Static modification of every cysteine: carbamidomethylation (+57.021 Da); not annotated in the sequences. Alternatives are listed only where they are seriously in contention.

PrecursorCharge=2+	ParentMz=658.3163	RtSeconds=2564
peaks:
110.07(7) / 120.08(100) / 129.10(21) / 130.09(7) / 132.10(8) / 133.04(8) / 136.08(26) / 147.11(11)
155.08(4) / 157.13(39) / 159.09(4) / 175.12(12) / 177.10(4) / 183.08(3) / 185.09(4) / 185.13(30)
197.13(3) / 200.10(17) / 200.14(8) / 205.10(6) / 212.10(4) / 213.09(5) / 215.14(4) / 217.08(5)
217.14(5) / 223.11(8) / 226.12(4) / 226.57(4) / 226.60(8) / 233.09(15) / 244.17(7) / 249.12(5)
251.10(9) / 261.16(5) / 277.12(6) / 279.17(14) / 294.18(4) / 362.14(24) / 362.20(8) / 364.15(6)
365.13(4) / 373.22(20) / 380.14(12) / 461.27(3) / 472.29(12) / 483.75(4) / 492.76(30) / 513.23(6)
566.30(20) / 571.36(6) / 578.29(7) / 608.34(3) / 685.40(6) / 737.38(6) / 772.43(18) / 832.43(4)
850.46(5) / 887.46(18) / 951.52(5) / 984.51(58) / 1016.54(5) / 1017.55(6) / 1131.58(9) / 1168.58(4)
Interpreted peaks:
147.11 → y1 +K
261.16 → y2 +N
362.20 → y3 +T
461.27 → y4 +V
608.34 → y5 +F
737.38 → y6 +E
850.46 → y7 +L
951.52 → y8 +T
1168.58 → y10 +GC
205.10 → b2 +FG
365.13 → b3 +C
129.10 → y1-H2O
130.09 → y1-NH3
177.10 → a2
120.08 → imm. F
133.04 → imm. C(cam)
ID: FGCTLEFVTNK
Confidence: 90%
PTMs: only the fixed ones
Calculated monoisotopic mass: 1314.6278 Da
Mass error: -7.4 ppm
Matched intensity: 27%
Looks chimeric with: AIFPDSNVVPTR [z=2] - y1 175.12, b2 185.13, y3 373.22, y4 472.29, y5 571.36, y7 772.43, y8 887.46, y9 984.51, y10 1131.58

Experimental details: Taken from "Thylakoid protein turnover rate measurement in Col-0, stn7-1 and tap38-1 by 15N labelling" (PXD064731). Species sampled: Arabidopsis thaliana. Thylakoid proteins reduced (TCEP), alkylated (iodoacetamide), trypsin in-solution digest, C18 desalting; nano-LC (Ultimate 3000, PepMap C18) on Orbitrap Exploris 240 with a long acetonitrile gradient; 15N metabolic labelling for turnover. The proteins had been digested by trypsin. Fragmentation by HCD; spectra measured on Orbitrap Exploris 240.